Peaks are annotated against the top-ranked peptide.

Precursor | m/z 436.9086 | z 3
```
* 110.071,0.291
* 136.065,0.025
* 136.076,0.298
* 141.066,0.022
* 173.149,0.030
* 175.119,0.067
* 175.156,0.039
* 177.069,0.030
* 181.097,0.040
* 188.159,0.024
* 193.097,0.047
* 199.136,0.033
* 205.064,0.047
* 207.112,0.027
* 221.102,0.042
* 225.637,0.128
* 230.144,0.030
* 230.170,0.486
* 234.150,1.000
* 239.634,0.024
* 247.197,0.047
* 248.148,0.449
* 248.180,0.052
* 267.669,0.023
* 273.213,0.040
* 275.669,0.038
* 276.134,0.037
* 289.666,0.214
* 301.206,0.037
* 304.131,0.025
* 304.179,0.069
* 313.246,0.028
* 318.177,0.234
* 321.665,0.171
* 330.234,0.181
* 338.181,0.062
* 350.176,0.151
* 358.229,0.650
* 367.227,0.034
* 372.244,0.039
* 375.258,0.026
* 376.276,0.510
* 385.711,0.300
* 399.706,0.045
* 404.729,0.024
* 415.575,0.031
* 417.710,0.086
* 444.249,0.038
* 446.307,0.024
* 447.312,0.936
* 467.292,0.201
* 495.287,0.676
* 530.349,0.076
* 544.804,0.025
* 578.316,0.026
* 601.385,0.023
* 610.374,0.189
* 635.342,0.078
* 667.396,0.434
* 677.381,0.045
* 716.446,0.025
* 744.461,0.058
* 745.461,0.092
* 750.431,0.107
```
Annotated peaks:
y1 376.276
y2 447.312
y3 610.374
y4 667.396
b1 358.229
b2 495.287
b2++ 248.148
b3++ 321.665
b4++ 350.176
y5-CH4SO 750.431
b2-NH3++ 239.634
b4-CH4SO 635.342
a1 330.234
a2 467.292
parent-CH4SO+++ 415.575
M[+15.9949]G-CO internal 177.069
M[+15.9949]G internal 205.064
H immonium 110.071
Y immonium 136.076
tag ion 230.170
Sequences that fit:
1. [+229.1629]-QHM[+15.9949]GYAK[+229.1629] (99%)
Modified residues: a TMT 6/10/11-plex tag on the N-terminus, oxidation on M3 and a TMT 6/10/11-plex tag on K7
Formula: C52[13C]8H95N13[15N]2O15S
Calculated monoisotopic mass: 1307.7062 Da
Precursor mass error: -1.7 ppm
Matched intensity: 63%
Bond coverage: 6 of 6
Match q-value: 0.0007
Precursor neutral mass: 1307.704 Da

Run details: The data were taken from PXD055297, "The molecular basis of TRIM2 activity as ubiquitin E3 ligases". The study covers Homo sapiens and Mus musculus. Experimental condition: method: TMT isobaric labelling, high pH reversed-phase fractionation, nanoLC-MS/MS DDA; fraction: fraction 10. The enzyme used for digestion was trypsin. Fragmented by HCD.